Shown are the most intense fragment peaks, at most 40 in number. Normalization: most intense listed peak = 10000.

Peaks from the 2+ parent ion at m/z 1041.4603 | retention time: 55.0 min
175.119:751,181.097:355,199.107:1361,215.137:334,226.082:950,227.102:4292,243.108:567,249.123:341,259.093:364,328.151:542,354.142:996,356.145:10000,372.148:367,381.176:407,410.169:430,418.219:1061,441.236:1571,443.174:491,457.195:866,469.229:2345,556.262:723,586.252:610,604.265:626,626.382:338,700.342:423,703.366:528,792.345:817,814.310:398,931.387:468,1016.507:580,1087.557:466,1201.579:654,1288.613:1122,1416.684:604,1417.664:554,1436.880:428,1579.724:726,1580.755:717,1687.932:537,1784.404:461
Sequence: ENQMYQSNAAQNWVGWR
Confidence: 0.90
PTMs: none
Calculated monoisotopic mass: 2080.9174 Da
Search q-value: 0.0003
Protein: nitric oxide dioxygenase (MMYC01_207155, A0A175W1X2)
Location: 140-156
Taxon: Madurella mycetomatis
Order not fixed by the main ion series: E1-Q3, A10-N12, W13-V14, G15-W16
Assigned peaks:
175.119:751 "y1+",181.097:355 "?",199.107:1361 "?",215.137:334 "?",226.082:950 "b2-H2O+",227.102:4292 "?",243.108:567 "?",249.123:341 "?",259.093:364 "?",328.151:542 "?",354.142:996 "b3-H2O+",356.145:10000 "?",372.148:367 "b3+",381.176:407 "?",410.169:430 "?",418.219:1061 "y3+",441.236:1571 "?",443.174:491 "?",457.195:866 "?",469.229:2345 "?",556.262:723 "?",586.252:610 "?",604.265:626 "?",626.382:338 "?",700.342:423 "y12-NH3++",703.366:528 "y5+",792.345:817 "?",814.310:398 "?",931.387:468 "?",1016.507:580 "y8+",1087.557:466 "y9+",1201.579:654 "y10+",1288.613:1122 "y11+",1416.684:604 "y12+",1417.664:554 "?",1436.880:428 "?",1579.724:726 "y13+",1580.755:717 "?",1687.932:537 "?",1784.404:461 "?"

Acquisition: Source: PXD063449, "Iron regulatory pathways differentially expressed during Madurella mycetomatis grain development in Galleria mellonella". The sample was sourced from Madurella mycetomatis. The sample: strain: MM55; material: mycelia; treatment: iron limitation; time: 7 days; medium: iron-deplete yeast nitrogen base with glucose and glutamine, pH 6.5; extract: SDS lysate, FASP tryptic digest. Enzyme used for proteolysis: trypsin. Instrument used: Q Exactive. Fragmentation used: HCD.